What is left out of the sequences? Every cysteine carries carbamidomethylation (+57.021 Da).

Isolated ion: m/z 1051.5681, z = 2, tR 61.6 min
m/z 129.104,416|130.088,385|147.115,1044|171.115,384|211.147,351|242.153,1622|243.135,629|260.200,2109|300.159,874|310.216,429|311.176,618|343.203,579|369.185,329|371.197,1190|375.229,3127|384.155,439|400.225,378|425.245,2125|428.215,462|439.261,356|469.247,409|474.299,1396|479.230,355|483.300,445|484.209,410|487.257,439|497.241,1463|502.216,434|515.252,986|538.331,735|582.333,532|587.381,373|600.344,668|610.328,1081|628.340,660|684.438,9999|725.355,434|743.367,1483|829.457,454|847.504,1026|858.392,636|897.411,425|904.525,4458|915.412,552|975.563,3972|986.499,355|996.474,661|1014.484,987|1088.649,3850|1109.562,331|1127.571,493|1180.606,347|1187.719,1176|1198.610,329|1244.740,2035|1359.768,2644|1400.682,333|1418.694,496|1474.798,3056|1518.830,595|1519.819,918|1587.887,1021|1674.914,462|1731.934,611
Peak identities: y1-H2O = 129.104, y1-NH3 = 130.088, y1 = 147.115, internal-GL = 171.115, internal-PL = 211.147, b3 = 242.153, internal-LE = 243.135, y2 = 260.200, internal-GLE = 300.159, internal-PLV = 310.216, a4 = 343.203, b4 = 371.197, y3 = 375.229, a5 = 400.225, internal-PLVD = 425.245, b5 = 428.215, y4 = 474.299, a6 = 487.257, b6-H2O = 497.241, b6 = 515.252, internal-PLVDI = 538.331, y5 = 587.381, a7 = 600.344, b7-H2O = 610.328, b7 = 628.340, y6 = 684.438, b8-H2O = 725.355, b8 = 743.367, y7 = 847.504, b9 = 858.392, b10-H2O = 897.411, y8 = 904.525, b10 = 915.412, y9 = 975.563, b11-H2O = 996.474, b11 = 1014.484, y10 = 1088.649, b12-H2O = 1109.562, b12 = 1127.571, b13-H2O = 1180.606, y11 = 1187.719, b13 = 1198.610, y12 = 1244.740, y13 = 1359.768, b15-H2O = 1400.682, b15 = 1418.694, y14 = 1474.798, y15 = 1587.887, y16 = 1674.914, y17 = 1731.934
Peptide call: AGLEGSLDN[Deamidated]GVLAGYPLVDIK
Probability: 0.99
Alternative assignments: none
Modifications: deamidation on N9; Chemical formula: C94H152N22O32; Theoretical neutral mass: 2101.0943 Da; Source protein: Elongation factor G (fusA, A0A2R7ZU98); Species: Carnobacterium divergens; Residues the ladder does not order: A1-L3

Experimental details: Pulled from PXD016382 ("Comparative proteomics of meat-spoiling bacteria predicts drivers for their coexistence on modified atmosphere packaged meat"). Enzyme: trypsin. Mass spectrometer Q Exactive HF-X, fragmentation HCD.